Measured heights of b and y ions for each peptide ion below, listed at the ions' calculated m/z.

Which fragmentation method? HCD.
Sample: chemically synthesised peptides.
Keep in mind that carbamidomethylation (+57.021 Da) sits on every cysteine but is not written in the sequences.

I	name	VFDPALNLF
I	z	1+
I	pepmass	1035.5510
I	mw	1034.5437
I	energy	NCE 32
Peak,m/z (Th),I(rel) (%),label
1,166.086,8.4,y1
2,247.144,28.2,b2
3,279.170,28.7,y2
4,362.171,100.0,b3
5,393.213,6.1,y3
6,459.224,18.8,b4
7,506.297,5.9,y4
8,530.261,59.1,b5
9,643.345,29.8,b6
10,674.387,17.4,y6
11,757.388,11.9,b7
$$$$

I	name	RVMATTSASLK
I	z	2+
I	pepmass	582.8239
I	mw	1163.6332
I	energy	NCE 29
Peak,m/z (Th),I(rel) (%),label
1,147.113,71.2,y1
2,260.197,33.3,y2
3,347.229,26.4,y3
4,374.195,6.0,b7²⁺
5,387.217,4.4,b3
6,409.713,4.3,b8²⁺
7,418.266,8.0,y4
8,453.229,11.0,b9²⁺
9,458.254,2.7,b4
10,505.298,5.7,y5
11,559.302,10.3,b5
12,606.346,2.6,y6
13,660.350,16.7,b6
14,707.393,3.0,y7
15,747.382,18.9,b7
16,778.430,2.5,y8
17,818.419,37.9,b8
18,905.451,100.0,b9
19,909.471,5.6,y9
20,1008.539,8.0,y10
21,1018.535,78.7,b10
$$$$

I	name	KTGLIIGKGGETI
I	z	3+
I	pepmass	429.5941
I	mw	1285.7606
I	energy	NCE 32
Peak,m/z (Th),I(rel) (%),label
1,132.102,100.0,y1
2,230.150,10.8,b2
3,233.150,25.5,y2
4,287.171,7.0,b3
5,400.255,61.6,b4
6,463.295,2.5,b10²⁺
7,476.235,2.1,y5
8,513.340,88.9,b5
9,527.816,9.4,b11²⁺
10,578.340,6.2,b12²⁺
11,604.330,6.7,y6
12,626.424,17.8,b6
13,661.352,52.3,y7
14,683.445,6.9,b7
15,774.436,15.4,y8
16,811.540,2.3,b8
$$$$

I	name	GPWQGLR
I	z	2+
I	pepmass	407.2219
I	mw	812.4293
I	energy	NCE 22
Peak,m/z (Th),I(rel) (%),label
1,155.081,38.9,b2
2,175.119,9.5,y1
3,288.203,3.9,y2
4,330.185,19.4,y5²⁺
5,341.161,22.9,b3
6,345.224,62.3,y3
7,378.711,52.1,y6²⁺
8,469.219,12.7,b4
9,473.283,68.8,y4
10,526.241,0.8,b5
11,639.325,1.8,b6
12,659.362,100.0,y5
$$$$

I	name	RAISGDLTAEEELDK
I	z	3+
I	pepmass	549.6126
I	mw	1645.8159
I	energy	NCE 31
Peak,m/z (Th),I(rel) (%),label
1,147.113,12.6,y1
2,262.140,11.6,y2
3,300.659,1.1,b6²⁺
4,341.230,4.7,b3
5,375.224,8.9,y3
6,407.725,14.1,b8²⁺
7,428.262,5.0,b4
8,467.722,2.3,y8²⁺
9,485.283,6.0,b5
10,504.266,10.0,y4
11,507.764,1.1,b10²⁺
12,600.310,100.0,b6
13,633.309,19.0,y5
14,710.346,2.6,y13²⁺
15,713.394,34.5,b7
16,762.352,32.9,y6
17,814.442,10.3,b8
18,833.389,38.1,y7
19,885.479,4.0,b9
20,934.436,16.2,y8
21,1014.521,1.6,b10
$$$$

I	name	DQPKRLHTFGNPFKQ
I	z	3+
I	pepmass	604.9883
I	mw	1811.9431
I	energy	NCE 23
Peak,m/z (Th),I(rel) (%),label
1,147.076,100.0,y1
2,244.093,15.6,b2
3,275.171,12.6,y2
4,438.246,7.0,b7²⁺
5,488.770,3.9,b8²⁺
6,519.293,4.0,y4
7,562.304,10.1,b9²⁺
8,647.836,32.4,b11²⁺
9,672.862,3.1,y11²⁺
10,690.357,3.1,y6
11,696.363,6.7,b12²⁺
12,769.897,47.8,b13²⁺
13,833.944,53.3,b14²⁺
14,837.425,4.8,y7
15,938.473,3.5,y8
$$$$

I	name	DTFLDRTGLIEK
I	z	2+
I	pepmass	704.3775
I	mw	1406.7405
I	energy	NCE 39
Peak,m/z (Th),I(rel) (%),label
1,147.113,56.3,y1
2,217.082,25.8,b2
3,276.155,38.1,y2
4,364.150,10.7,b3
5,389.239,13.0,y3
6,408.751,2.0,y7²⁺
7,477.234,3.8,b4
8,502.324,2.4,y4
9,522.806,1.8,y9²⁺
10,559.345,3.8,y5
11,592.261,2.2,b5
12,596.340,3.4,y10²⁺
13,646.864,3.1,y11²⁺
14,660.393,3.4,y6
15,748.362,11.9,b6
16,816.494,16.5,y7
17,849.410,2.7,b7
18,906.432,56.7,b8
19,931.521,25.0,y8
20,1019.516,100.0,b9
21,1044.605,30.6,y9
22,1132.600,22.2,b10
23,1191.673,18.7,y10
24,1261.642,12.2,b11
$$$$

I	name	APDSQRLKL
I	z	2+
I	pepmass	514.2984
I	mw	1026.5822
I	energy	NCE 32
Peak,m/z (Th),I(rel) (%),label
1,132.102,4.2,y1
2,169.097,9.5,b2
3,260.197,8.1,y2
4,284.124,7.1,b3
5,372.740,6.8,y6²⁺
6,430.253,6.2,y7²⁺
7,448.751,11.9,b8²⁺
8,478.780,100.0,y8²⁺
9,529.382,3.4,y4
10,655.316,3.0,b6
11,657.441,7.8,y5
12,744.473,33.7,y6
13,768.400,6.0,b7
14,859.500,59.0,y7
15,896.495,3.7,b8
16,956.552,10.4,y8
$$$$